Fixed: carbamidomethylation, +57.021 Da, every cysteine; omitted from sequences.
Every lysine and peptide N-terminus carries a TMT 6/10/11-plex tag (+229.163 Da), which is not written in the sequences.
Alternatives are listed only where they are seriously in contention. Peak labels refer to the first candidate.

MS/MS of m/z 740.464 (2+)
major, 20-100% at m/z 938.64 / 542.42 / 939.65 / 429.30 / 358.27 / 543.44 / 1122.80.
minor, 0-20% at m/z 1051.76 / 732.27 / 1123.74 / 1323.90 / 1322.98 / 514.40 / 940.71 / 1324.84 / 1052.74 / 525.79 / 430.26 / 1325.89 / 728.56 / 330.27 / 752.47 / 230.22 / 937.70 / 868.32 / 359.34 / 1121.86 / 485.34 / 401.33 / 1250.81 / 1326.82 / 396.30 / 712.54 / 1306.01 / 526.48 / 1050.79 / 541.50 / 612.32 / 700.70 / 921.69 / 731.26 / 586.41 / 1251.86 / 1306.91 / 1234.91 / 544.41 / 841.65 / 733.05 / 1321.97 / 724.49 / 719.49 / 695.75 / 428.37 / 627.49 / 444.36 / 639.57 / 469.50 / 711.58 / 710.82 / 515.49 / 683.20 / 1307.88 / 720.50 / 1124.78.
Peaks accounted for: 359.34 [y3], 543.44 [y5], 728.56 [y7], 841.65 [y8], 938.64 [y9], 1051.76 [y10], 1122.80 [y11], 358.27 [b1], 429.30 [b2], 542.42 [b3], 639.57 [b4], 752.47 [b5], 937.70 [b7], 1050.79 [b8], 1121.86 [b9], 1234.91 [b10], 1306.01 [b11], 921.69 [y9-NH3], 330.27 [a1], 401.33 [a2], 514.40 [a3], 724.49 [a5], 544.41 [y5 isotope], 939.65 [y9 isotope], 1052.74 [y10 isotope], 1123.74 [y11 isotope], 1306.91 [b11 isotope]
Hits:
1. QALPLGQLAIAR: very high
Modifications: only the fixed ones
Intensity explained: 71%
Bonds covered: 10 of 11
Protein's organism: Synechococcus elongatus
Residues the ladder does not order: G6-Q7

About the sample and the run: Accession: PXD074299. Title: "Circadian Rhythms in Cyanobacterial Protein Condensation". The sample originates from Synechococcus elongatus PCC 7942 = FACHB-805. Experimental condition: strain: PCC 7942; time: dusk; extract: insoluble pellet fraction. Digest: trypsin. The peptide ions were fragmented by CID; the mass spectrometer was Orbitrap Fusion Lumos. The fragment scans are low resolution (about ±0.5 m/z).